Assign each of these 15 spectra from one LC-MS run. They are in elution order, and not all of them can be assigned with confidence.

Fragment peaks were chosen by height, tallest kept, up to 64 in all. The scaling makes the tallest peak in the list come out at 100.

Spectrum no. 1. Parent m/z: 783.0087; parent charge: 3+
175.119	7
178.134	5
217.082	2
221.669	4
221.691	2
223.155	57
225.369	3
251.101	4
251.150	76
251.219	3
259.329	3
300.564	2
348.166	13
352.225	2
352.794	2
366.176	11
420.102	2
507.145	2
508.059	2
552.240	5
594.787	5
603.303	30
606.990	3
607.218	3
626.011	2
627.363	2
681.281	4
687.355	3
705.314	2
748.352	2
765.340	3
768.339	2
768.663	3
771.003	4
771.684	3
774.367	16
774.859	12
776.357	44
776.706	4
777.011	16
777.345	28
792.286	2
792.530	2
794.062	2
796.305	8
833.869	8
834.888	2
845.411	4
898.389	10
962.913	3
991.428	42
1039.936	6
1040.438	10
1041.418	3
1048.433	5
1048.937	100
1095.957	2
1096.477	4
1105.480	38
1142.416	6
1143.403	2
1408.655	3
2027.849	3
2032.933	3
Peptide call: HLDGEEDGSSDQSQASGTTGGRR (probable, 90%)
Calculated mass: 2346.0068 Da
Precursor error: -1.1 ppm
Fragment annotation: 175.119 [y1], 603.303 [y12++], 776.357 [y16++], 833.869 [y17++], 898.389 [y18++], 962.913 [y19++], 991.428 [y20++], 1048.937 [y21++], 1105.480 [y22++], 251.150 [b2], 366.176 [b3], 552.240 [b5], 681.281 [b6], 796.305 [b7], 1142.416 [b11], 687.355 [y7-NH3], 845.411 [y9-NH3], 594.787 [y12-NH3++], 1039.936 [y21-H2O++], 1096.477 [y22-H2O++], 348.166 [b3-H2O], 223.155 [a2], 777.011 [prec-H2O+++], 777.345 [prec-H2O+++ iso1], 1040.438 [y21-H2O++ iso1]

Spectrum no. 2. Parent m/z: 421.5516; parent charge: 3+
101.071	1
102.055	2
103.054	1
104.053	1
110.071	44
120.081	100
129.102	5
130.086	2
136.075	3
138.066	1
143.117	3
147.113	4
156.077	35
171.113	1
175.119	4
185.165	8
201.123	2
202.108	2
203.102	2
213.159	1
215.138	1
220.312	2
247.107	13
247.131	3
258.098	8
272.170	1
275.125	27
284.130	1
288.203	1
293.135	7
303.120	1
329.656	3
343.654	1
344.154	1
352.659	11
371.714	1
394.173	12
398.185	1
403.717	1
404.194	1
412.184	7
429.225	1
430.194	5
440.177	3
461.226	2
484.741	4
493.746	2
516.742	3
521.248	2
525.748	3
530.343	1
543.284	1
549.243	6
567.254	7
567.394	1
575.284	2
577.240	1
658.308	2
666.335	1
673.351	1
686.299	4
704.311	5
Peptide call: LVEDM[Oxidation]ENKIR (probable, 90%)
Calculated mass: 1261.6336 Da
Precursor error: -0.5 ppm
Fragment annotation: 175.119 [y1], 288.203 [y2], 530.343 [y4], 403.717 [y6++], 461.226 [y7++], 525.748 [y8++], 575.284 [y9++], 213.159 [b2], 371.714 [y6-CH4SO++], 429.225 [y7-CH4SO++], 493.746 [y8-CH4SO++], 516.742 [y8-H2O++], 543.284 [y9-CH4SO++], 185.165 [a2], 102.055 [Imm-E], 104.053 [Imm-M]

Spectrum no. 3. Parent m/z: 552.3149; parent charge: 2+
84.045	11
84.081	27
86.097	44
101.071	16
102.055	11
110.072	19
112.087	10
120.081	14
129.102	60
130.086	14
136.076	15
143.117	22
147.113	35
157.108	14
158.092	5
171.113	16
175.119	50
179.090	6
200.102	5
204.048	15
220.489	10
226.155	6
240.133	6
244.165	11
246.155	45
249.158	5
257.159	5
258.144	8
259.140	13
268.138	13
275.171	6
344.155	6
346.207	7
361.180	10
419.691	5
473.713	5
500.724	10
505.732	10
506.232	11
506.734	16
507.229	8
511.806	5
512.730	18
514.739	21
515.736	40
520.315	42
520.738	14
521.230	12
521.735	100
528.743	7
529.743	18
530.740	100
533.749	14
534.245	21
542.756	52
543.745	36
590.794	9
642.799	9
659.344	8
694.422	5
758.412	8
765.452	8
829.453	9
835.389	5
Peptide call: RM[Oxidation]LELVAQK (probable, 90%)
Calculated mass: 1102.6169 Da
Precursor error: -1.5 ppm
Fragment annotation: 147.113 [y1], 275.171 [y2], 346.207 [y3], 659.344 [b5], 758.412 [b6], 829.453 [b7], 129.102 [y1-H2O], 130.086 [y1-NH3], 257.159 [y2-H2O], 258.144 [y2-NH3], 694.422 [b6-CH4SO], 765.452 [b7-CH4SO], 520.315 [prec-CH4SO++], 84.045 [Imm-E-H2O], 84.081 [Imm-K-NH3], 86.097 [Imm-L/I], 101.071 [Imm-Q], 102.055 [Imm-E], 112.087 [Imm-R-NH3]

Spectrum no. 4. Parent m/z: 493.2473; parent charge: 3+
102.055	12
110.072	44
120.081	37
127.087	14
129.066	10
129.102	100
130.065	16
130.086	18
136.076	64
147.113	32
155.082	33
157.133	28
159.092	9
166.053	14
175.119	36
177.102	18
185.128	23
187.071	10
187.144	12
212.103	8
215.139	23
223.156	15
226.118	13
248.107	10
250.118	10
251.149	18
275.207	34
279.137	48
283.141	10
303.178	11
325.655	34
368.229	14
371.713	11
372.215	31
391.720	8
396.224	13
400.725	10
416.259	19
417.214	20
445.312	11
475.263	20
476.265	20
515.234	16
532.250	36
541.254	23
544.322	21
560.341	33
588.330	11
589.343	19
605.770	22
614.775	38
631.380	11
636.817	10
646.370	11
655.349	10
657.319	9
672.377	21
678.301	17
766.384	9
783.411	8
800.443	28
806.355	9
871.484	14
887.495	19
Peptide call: GRDWYQQQLQR (secure, 99%)
Calculated mass: 1476.7222 Da
Precursor error: -1.4 ppm
Fragment annotation: 175.119 [y1], 303.178 [y2], 416.259 [y3], 544.322 [y4], 672.377 [y5], 800.443 [y6], 400.725 [y6++], 515.234 [b4], 678.301 [b5], 806.355 [b6], 655.349 [y5-NH3], 783.411 [y6-NH3], 136.076 [Imm-Y], 159.092 [Imm-W]

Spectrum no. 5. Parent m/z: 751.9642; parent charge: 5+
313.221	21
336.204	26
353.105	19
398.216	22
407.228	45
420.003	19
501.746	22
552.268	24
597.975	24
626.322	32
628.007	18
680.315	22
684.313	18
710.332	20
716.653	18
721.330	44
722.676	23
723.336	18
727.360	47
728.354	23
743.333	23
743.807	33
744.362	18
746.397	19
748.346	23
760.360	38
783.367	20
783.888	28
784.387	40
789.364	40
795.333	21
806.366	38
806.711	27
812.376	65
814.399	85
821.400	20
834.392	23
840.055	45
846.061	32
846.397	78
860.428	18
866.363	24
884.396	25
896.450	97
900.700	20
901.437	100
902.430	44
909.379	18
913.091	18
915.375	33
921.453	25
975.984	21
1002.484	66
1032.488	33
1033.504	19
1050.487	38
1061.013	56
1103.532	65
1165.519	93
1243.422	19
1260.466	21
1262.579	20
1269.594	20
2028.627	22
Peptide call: SASMVGTHREDSVSLNGNHSVLSSTVTTSSTDLNHK (probable, 90%)
Calculated mass: 3754.7817 Da
Precursor error: +0.8 ppm
Fragment annotation: 398.216 [y3], 626.322 [y5], 727.360 [y6], 814.399 [y7], 901.437 [y8], 1002.484 [y9], 501.746 [y9++], 1103.532 [y10], 552.268 [y10++], 722.676 [b21+++], 760.360 [b22+++], 789.364 [b23+++], 884.396 [y8-NH3]

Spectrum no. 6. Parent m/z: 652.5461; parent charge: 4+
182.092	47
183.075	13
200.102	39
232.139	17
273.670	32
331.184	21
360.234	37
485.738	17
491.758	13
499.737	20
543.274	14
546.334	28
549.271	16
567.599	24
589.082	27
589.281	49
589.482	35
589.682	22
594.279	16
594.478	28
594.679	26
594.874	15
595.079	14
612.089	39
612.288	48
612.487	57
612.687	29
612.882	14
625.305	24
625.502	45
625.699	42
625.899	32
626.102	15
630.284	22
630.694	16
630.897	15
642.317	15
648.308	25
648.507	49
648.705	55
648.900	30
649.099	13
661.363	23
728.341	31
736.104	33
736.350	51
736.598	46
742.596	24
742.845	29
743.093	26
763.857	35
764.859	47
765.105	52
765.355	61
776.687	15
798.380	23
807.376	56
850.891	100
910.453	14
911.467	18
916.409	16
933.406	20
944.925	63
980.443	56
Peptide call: IEFEEVDITM[Oxidation]SEEQRQWMYK (uncertain, 50%) or IEFEEVDITMSEEQRQWM[Oxidation]YK (outside chance, 10%)
Fragment annotation for the leading candidate: 911.467 [y6], 980.443 [y15++], 630.284 [b5-H2O]

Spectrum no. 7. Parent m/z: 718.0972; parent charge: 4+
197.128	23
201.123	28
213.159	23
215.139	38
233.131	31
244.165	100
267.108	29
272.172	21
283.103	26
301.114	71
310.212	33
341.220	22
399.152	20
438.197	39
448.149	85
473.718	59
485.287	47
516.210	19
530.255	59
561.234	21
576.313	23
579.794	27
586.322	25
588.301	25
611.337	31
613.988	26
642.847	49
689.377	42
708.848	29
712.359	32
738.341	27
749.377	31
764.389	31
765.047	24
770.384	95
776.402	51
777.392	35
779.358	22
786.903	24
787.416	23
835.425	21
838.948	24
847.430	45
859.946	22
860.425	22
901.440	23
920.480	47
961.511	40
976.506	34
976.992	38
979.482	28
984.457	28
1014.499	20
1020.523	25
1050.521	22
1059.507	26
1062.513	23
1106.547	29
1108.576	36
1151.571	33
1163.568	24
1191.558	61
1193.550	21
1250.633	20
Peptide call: DGQM[Oxidation]LPGEDEPLHALVTANTM[Oxidation]ENVKK (probable, 90%)
Calculated mass: 2868.3634 Da
Precursor error: -1.3 ppm
Fragment annotation: 764.389 [y6], 979.482 [y8], 1050.521 [y9], 1151.571 [y10], 1250.633 [y11], 1106.547 [y20++], 770.384 [y21+++], 301.114 [b3], 448.149 [b4], 561.234 [b5], 847.430 [y7-H2O], 283.103 [b3-H2O], 399.152 [int(PGED)]

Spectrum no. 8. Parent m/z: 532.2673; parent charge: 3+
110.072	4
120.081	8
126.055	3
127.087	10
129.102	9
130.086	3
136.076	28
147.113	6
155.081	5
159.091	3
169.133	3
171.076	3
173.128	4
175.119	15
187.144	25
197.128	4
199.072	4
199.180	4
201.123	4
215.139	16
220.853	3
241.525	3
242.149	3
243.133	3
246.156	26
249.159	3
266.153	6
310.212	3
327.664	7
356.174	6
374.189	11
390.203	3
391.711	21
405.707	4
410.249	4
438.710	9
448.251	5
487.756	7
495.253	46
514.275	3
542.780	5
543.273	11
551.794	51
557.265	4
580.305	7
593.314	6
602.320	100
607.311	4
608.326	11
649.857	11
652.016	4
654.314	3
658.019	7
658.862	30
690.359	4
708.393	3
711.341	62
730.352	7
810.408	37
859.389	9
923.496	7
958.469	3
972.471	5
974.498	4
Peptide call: ESYLQWLRDQEK (probable, 90%)
Calculated mass: 1593.7787 Da
Precursor error: +0.8 ppm
Fragment annotation: 147.113 [y1], 974.498 [y7], 487.756 [y7++], 551.794 [y8++], 608.326 [y9++], 129.102 [y1-H2O], 130.086 [y1-NH3], 542.780 [y8-H2O++], 543.273 [y8-NH3++], 199.072 [b2-H2O], 136.076 [Imm-Y], 159.091 [Imm-W]
Likely interfering peptide: GPVREGDVLTLLESEREAR, charge 4, m/z 532.29; its peaks: 155.081 [b2], 175.119 [y1], 246.156 [y2], 410.249 [b4], 711.341 [b7], 810.408 [b8], 923.496 [b9]

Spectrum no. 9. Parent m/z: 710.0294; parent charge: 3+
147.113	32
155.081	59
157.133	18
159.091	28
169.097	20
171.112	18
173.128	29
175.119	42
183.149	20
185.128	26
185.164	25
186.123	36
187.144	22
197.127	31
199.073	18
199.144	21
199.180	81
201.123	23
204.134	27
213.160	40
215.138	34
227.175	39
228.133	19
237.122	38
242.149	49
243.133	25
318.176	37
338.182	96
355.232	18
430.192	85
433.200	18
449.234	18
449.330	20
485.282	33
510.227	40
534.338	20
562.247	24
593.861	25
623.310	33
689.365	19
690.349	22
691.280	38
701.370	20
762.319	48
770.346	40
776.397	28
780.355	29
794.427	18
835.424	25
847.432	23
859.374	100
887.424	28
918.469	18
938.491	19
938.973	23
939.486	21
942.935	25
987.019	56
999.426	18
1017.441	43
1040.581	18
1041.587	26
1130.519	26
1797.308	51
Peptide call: LLQTIGKGEFGDVM[Oxidation]LGDYR (probable, 90%)
Calculated mass: 2127.0670 Da
Precursor error: -0.3 ppm
Fragment annotation: 175.119 [y1], 338.182 [y2], 510.227 [y4], 623.310 [y5], 770.346 [y6], 780.355 [y14++], 887.424 [y16++], 227.175 [b2], 355.232 [b3], 942.935 [y17-NH3++], 199.180 [a2]
Likely interfering peptide: GALEGLPRPPPPVKVVVLGTPAEEDGGGK, charge 4, m/z 709.89; its peaks: 147.113 [y1], 204.134 [y2], 242.149 [b3], 318.176 [y4], 433.200 [y5], 562.247 [y6], 762.319 [y8], 859.374 [y9], 1017.441 [y11], 1130.519 [y12]

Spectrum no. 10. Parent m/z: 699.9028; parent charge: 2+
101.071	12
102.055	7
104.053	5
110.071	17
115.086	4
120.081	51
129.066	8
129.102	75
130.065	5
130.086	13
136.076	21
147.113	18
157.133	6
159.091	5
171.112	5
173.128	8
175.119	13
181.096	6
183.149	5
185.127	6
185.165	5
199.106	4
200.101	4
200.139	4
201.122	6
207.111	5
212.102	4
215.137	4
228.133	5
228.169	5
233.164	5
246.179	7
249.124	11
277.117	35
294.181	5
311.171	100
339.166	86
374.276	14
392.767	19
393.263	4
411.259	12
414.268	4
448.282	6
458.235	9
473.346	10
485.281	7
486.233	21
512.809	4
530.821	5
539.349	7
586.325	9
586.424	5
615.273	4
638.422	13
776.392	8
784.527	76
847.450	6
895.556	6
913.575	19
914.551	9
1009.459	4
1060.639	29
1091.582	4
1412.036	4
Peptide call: [Gln->pyro-Glu]-QAGVFEPTIVKVK (secure, 99%)
Calculated mass: 1397.7919 Da
Precursor error: -0.6 ppm
Fragment annotation: 147.113 [y1], 246.179 [y2], 374.276 [y3], 473.346 [y4], 586.424 [y5], 784.527 [y7], 392.767 [y7++], 913.575 [y8], 1060.639 [y9], 530.821 [y9++], 339.166 [b4], 486.233 [b5], 615.273 [b6], 129.102 [y1-H2O], 130.086 [y1-NH3], 228.169 [y2-H2O], 895.556 [y8-H2O], 448.282 [y8-H2O++], 212.102 [a3], 311.171 [a4], 458.235 [a5], 171.112 [int(PT-CO)], 181.096 [int(PT-H2O)], 199.106 [int(PT)], 215.137 [int(TI)], 228.133 [int(AGV)], 249.124 [int(FE-CO)], 277.117 [int(FE)], 411.259 [int(PTIV)], 638.422 [int(PTIVKV)], 101.071 [Imm-Q], 102.055 [Imm-E], 120.081 [Imm-F]
Likely interfering peptide: GAALDVHESEPFSFAQGPLK, charge 3, m/z 700.68; its peaks: 129.066 [b2], 200.101 [b3], 414.268 [y4], 1009.459 [b10], 1091.582 [y10]

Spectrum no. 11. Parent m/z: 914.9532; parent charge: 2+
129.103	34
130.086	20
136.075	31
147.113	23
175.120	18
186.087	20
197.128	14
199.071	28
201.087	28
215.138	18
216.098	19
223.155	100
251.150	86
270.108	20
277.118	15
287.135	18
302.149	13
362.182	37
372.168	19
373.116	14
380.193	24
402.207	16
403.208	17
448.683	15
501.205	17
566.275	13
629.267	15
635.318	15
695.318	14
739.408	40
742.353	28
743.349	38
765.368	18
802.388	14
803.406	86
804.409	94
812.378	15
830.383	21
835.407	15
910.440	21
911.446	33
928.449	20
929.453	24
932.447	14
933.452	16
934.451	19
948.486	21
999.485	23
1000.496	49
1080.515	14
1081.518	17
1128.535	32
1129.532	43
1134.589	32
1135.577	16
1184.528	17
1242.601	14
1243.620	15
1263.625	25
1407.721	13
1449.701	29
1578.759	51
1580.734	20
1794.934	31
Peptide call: HIEWESVLTNTAGCLR (probable, 90%)
Calculated mass: 1827.8938 Da
Precursor error: -1.0 ppm
Fragment annotation: 175.120 [y1], 835.407 [y8], 948.486 [y9], 1134.589 [y11], 1263.625 [y12], 1449.701 [y13], 1578.759 [y14], 251.150 [b2], 380.193 [b3], 566.275 [b4], 695.318 [b5], 362.182 [b3-H2O], 223.155 [a2], 287.135 [int(NTA)]

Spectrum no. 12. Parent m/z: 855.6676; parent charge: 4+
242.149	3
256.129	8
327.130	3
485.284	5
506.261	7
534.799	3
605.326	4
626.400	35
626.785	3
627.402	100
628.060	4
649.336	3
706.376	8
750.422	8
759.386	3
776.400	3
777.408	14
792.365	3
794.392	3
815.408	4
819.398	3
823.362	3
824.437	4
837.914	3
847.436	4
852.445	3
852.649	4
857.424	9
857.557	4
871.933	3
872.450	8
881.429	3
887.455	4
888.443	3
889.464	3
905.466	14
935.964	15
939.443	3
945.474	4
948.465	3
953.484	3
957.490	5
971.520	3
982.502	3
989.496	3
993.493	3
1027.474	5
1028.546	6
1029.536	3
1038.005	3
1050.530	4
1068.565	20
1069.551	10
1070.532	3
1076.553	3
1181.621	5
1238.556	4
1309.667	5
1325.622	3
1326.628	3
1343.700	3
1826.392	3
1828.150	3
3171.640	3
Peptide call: SSVPEIPHANGLVSVDEESYGALYQATVETTR (probable, 90%)
Calculated mass: 3418.6529 Da
Precursor error: -3.4 ppm
Fragment annotation: 506.261 [y4], 605.326 [y5], 706.376 [y6], 777.408 [y7], 905.466 [y8], 1181.621 [y10], 1309.667 [y12], 847.436 [b8], 759.386 [y7-H2O], 887.455 [y8-H2O], 888.443 [y8-NH3], 1050.530 [y9-H2O], 256.129 [b3-H2O], 857.424 [b17-H2O++], 242.149 [int(GAL)]

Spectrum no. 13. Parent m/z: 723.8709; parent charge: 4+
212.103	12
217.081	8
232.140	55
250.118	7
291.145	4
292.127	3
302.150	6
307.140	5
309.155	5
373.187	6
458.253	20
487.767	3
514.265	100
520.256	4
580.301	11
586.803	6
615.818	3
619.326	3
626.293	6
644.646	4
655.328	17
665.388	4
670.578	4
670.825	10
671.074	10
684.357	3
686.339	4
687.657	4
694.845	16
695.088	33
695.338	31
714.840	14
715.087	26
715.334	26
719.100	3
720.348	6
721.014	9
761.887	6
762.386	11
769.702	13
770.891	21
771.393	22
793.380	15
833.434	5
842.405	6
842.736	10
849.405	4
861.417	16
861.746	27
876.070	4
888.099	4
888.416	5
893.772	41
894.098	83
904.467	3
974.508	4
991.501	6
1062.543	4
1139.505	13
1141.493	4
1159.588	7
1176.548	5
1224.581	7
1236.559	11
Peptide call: LSLMEQVSGVEAFLQASQPPDPHRGAK (uncertain, 60%)
Fragment annotation: 665.388 [y6], 974.508 [y9], 487.767 [y9++], 694.845 [y13++], 762.386 [y7-H2O], 586.803 [y11-NH3++], 686.339 [y13-NH3++]

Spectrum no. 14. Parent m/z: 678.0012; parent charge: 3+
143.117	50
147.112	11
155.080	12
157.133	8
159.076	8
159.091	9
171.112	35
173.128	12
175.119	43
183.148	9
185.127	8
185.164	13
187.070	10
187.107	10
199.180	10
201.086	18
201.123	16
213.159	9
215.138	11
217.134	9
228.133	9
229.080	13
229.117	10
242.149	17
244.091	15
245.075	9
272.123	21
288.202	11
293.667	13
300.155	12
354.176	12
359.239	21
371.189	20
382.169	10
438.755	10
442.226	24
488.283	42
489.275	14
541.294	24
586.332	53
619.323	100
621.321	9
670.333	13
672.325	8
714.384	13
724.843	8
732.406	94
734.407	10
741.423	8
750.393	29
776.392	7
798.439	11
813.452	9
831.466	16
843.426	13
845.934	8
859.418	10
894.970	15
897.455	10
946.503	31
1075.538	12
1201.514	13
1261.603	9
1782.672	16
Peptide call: AVAEAVETGEEDVIMEALR (secure, 99%)
Calculated mass: 2030.9830 Da
Precursor error: -0.6 ppm
Fragment annotation: 175.119 [y1], 288.202 [y2], 359.239 [y3], 488.283 [y4], 619.323 [y5], 732.406 [y6], 831.466 [y7], 946.503 [y8], 1075.538 [y9], 1261.603 [y11], 171.112 [b2], 242.149 [b3], 371.189 [b4], 442.226 [b5], 541.294 [b6], 670.333 [b7], 1201.514 [b12], 714.384 [y6-H2O], 813.452 [y7-H2O], 143.117 [a2], 672.325 [prec-NH3+++], 157.133 [int(AL-CO)], 159.076 [int(TG)], 185.127 [int(AL)], 185.164 [int(VI-CO)], 187.070 [int(GE)], 201.086 [int(AE)], 201.123 [int(VE-CO)], 213.159 [int(VI)], 229.117 [int(VE)], 245.075 [int(ED)], 272.123 [int(AEA)], 300.155 [int(VAE)]

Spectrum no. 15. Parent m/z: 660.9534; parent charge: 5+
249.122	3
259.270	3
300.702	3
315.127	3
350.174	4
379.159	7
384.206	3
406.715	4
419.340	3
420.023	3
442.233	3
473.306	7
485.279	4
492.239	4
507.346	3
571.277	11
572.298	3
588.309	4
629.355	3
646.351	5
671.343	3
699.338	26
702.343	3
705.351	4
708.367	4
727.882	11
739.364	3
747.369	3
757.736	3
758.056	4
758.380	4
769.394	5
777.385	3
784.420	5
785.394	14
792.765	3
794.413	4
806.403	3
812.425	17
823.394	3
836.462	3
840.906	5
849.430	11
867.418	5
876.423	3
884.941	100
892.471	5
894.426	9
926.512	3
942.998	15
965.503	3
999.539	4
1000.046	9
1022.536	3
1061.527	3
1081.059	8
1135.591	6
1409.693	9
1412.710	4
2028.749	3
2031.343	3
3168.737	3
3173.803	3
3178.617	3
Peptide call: GRDLEQILSQYITFVKPAFEEFCLPTKK (probable, 90%)
Calculated mass: 3299.7264 Da
Precursor error: +1.3 ppm
Fragment annotation: 473.306 [y4], 836.462 [y7], 965.503 [y8], 1409.693 [y12], 705.351 [y12++], 769.394 [y13++], 892.471 [y15++], 942.998 [y16++], 999.539 [y17++], 1081.059 [y18++], 442.233 [b4], 571.277 [b5], 699.338 [b6], 350.174 [b6++], 812.425 [b7], 406.715 [b7++], 794.413 [b7-H2O], 671.343 [a6], 784.420 [a7], 379.159 [int(SQY)], 492.239 [int(LSQY)], 1000.046 [y17++ iso1]

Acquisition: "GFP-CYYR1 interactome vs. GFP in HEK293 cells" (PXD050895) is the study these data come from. The sample was obtained from Homo sapiens. Experimental condition: strain: HEK293; material: cell lysate; extract: GFP-Trap affinity pull-down. Proteolysis was carried out with trypsin. The instrument in this experiment was Q Exactive HF-X; ions were fragmented by HCD.